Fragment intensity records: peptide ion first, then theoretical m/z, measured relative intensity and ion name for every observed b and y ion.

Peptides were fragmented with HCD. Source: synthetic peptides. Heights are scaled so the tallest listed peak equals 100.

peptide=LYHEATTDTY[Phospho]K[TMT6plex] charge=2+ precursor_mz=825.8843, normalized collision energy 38
- picco 376.276: 39 y1
- picco 414.214: 100 b3
- picco 543.256: 26 b4
- picco 614.293: 12 b5
- picco 619.305: 19 y2
- picco 687.811: 29 y9 2+
- picco 720.353: 51 y3
- picco 835.380: 33 y4
- picco 936.428: 30 y5
- picco 1037.475: 33 y6
- picco 1108.512: 49 y7
- picco 1237.555: 14 y8

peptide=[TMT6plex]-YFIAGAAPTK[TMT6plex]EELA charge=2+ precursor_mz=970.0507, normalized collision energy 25
- picco 393.234: 28 b1
- picco 540.302: 28 b2
- picco 653.386: 40 b3
- picco 724.423: 42 b4
- picco 739.942: 14 b10 2+
- picco 781.445: 11 b5
- picco 804.464: 22 b11 2+
- picco 852.482: 41 b6
- picco 868.985: 66 b12 2+
- picco 923.519: 56 b7
- picco 925.527: 100 b13 2+
- picco 1016.583: 68 y7
- picco 1087.620: 31 y8
- picco 1215.678: 32 y10
- picco 1286.715: 43 y11
- picco 1546.868: 13 y13

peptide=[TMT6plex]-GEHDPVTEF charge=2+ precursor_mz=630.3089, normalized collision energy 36
- picco 166.086: 4 y1
- picco 287.192: 2 b1
- picco 334.664: 72 b4 2+
- picco 383.190: 29 b5 2+
- picco 396.177: 1 y3
- picco 416.234: 13 b2
- picco 432.724: 6 b6 2+
- picco 553.293: 15 b3
- picco 592.298: 1 y5
- picco 668.320: 100 b4
- picco 765.373: 5 b5
- picco 864.441: 5 b6

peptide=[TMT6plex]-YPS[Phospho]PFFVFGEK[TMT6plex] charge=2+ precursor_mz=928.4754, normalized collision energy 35
- picco 376.276: 22 y1
- picco 393.234: 100 b1
- picco 490.286: 3 b2
- picco 505.318: 6 y2
- picco 562.340: 30 y3
- picco 600.337: 2 y8 2+
- picco 709.408: 37 y4
- picco 808.477: 18 y5
- picco 955.545: 11 y6
- picco 1048.474: 1 b6
- picco 1102.613: 3 y7
- picco 1199.666: 30 y8
- picco 1463.717: 2 y10

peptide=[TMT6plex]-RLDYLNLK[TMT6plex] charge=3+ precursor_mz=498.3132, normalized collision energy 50
- picco 193.639: 36 b1 2+
- picco 307.695: 100 b3 2+
- picco 376.276: 40 y1
- picco 386.271: 16 b1
- picco 389.226: 5 b4 2+
- picco 489.360: 11 y2
- picco 499.355: 8 b2
- picco 603.403: 5 y3
- picco 614.382: 24 b3
- picco 777.446: 4 b4
- picco 890.530: 1 b5
- picco 1004.573: 1 b6

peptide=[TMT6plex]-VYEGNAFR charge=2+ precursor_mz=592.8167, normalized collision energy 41
- picco 175.119: 100 y1
- picco 322.187: 13 y2
- picco 329.239: 48 b1
- picco 393.224: 25 y3
- picco 492.302: 35 b2
- picco 564.289: 56 y5
- picco 621.345: 42 b3
- picco 678.366: 42 b4
- picco 693.331: 13 y6
- picco 792.409: 78 b5
- picco 856.395: 46 y7
- picco 863.446: 27 b6

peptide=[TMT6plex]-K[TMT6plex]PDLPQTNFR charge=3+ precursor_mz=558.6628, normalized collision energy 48
- picco 175.119: 22 y1
- picco 294.218: 9 b1 2+
- picco 322.187: 7 y2
- picco 342.744: 1 b2 2+
- picco 400.258: 100 b3 2+
- picco 436.230: 4 y3
- picco 456.800: 18 b4 2+
- picco 505.326: 4 b5 2+
- picco 537.278: 7 y4
- picco 569.355: 3 b6 2+
- picco 587.428: 7 b1
- picco 665.337: 5 y5
- picco 762.389: 13 y6
- picco 799.508: 6 b3
- picco 875.473: 22 y7
- picco 912.592: 1 b4
- picco 990.500: 2 y8
- picco 1087.553: 7 y9

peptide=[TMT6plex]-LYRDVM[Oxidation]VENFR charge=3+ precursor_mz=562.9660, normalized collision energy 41
- picco 175.119: 100 y1
- picco 283.140: 1 y4 2+
- picco 322.187: 13 y2
- picco 331.713: 20 b3 2+
- picco 343.254: 36 b1
- picco 389.226: 65 b4 2+
- picco 436.230: 34 y3
- picco 438.761: 14 b5 2+
- picco 506.318: 26 b2
- picco 512.278: 13 b6 2+
- picco 561.813: 4 b7 2+
- picco 565.273: 45 y4
- picco 626.334: 7 b8 2+
- picco 664.341: 47 y5
- picco 683.355: 6 b9 2+
- picco 777.446: 3 b4
- picco 811.377: 5 y6
- picco 876.514: 4 b5

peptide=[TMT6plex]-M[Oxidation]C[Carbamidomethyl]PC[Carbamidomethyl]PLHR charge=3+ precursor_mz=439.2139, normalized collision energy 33
- picco 156.593: 1 y2 2+
- picco 175.119: 19 y1
- picco 261.661: 8 y4 2+
- picco 312.178: 11 y2
- picco 377.206: 14 b1
- picco 390.203: 1 y6 2+
- picco 425.262: 9 y3
- picco 522.315: 100 y4
- picco 537.236: 67 b2
- picco 682.345: 6 y5
- picco 779.398: 4 y6
- picco 794.320: 4 b4

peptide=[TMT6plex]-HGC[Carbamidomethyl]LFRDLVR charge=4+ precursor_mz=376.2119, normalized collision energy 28
- picco 175.119: 45 y1
- picco 184.118: 100 b1 2+
- picco 212.629: 8 b2 2+
- picco 274.187: 13 y2
- picco 292.644: 14 b3 2+
- picco 329.703: 5 y5 2+
- picco 334.183: 2 b6 3+
- picco 349.186: 5 b4 2+
- picco 360.199: 2 y8 3+
- picco 367.229: 20 b1
- picco 372.525: 13 b7 3+
- picco 387.271: 25 y3
- picco 403.238: 49 y6 2+
- picco 424.251: 17 b2
- picco 459.780: 73 y7 2+
- picco 502.298: 17 y4
- picco 539.795: 33 y8 2+
- picco 558.285: 13 b7 2+
- picco 568.306: 56 y9 2+
- picco 584.281: 14 b3
- picco 614.827: 2 b8 2+
- picco 697.365: 4 b4

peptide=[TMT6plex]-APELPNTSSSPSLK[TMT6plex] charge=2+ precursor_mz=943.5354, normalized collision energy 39
- picco 301.207: 99 b1
- picco 376.276: 53 y1
- picco 398.260: 6 b2
- picco 489.360: 17 y2
- picco 527.303: 100 b3
- picco 576.392: 5 y3
- picco 623.846: 6 y10 2+
- picco 640.387: 53 b4
- picco 673.445: 86 y4
- picco 680.388: 2 y11 2+
- picco 737.440: 1 b5
- picco 760.477: 24 y5
- picco 793.435: 4 y13 2+
- picco 847.509: 20 y6
- picco 851.482: 5 b6
- picco 952.530: 3 b7
- picco 1035.588: 12 y8
- picco 1039.562: 3 b8
- picco 1126.594: 3 b9
- picco 1149.631: 7 y9
- picco 1213.626: 5 b10
- picco 1246.684: 48 y10
- picco 1359.768: 5 y11
- picco 1397.711: 2 b12
- picco 1488.811: 1 y12
- picco 1510.795: 2 b13
- picco 1585.864: 12 y13

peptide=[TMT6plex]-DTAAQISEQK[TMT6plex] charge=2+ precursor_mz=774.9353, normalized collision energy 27
- picco 345.197: 62 b1
- picco 376.276: 38 y1
- picco 446.245: 29 b2
- picco 504.334: 60 y2
- picco 517.282: 44 b3
- picco 588.319: 42 b4
- picco 633.377: 23 y3
- picco 716.378: 64 b5
- picco 720.409: 100 y4
- picco 829.462: 67 b6
- picco 833.493: 47 y5
- picco 916.494: 15 b7
- picco 961.552: 21 y6
- picco 1032.589: 22 y7
- picco 1045.536: 23 b8
- picco 1103.626: 18 y8
- picco 1173.595: 13 b9
- picco 1204.673: 25 y9

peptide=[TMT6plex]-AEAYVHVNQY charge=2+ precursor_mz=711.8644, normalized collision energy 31
- picco 301.207: 2 b1
- picco 310.140: 4 y2
- picco 424.183: 5 y3
- picco 430.250: 4 b2
- picco 450.742: 65 b6 2+
- picco 500.277: 17 b7 2+
- picco 501.287: 11 b3
- picco 557.298: 29 b8 2+
- picco 621.327: 17 b9 2+
- picco 660.310: 6 y5
- picco 664.350: 42 b4
- picco 763.419: 100 b5
- picco 900.478: 32 b6
- picco 999.546: 9 b7
- picco 1113.589: 2 b8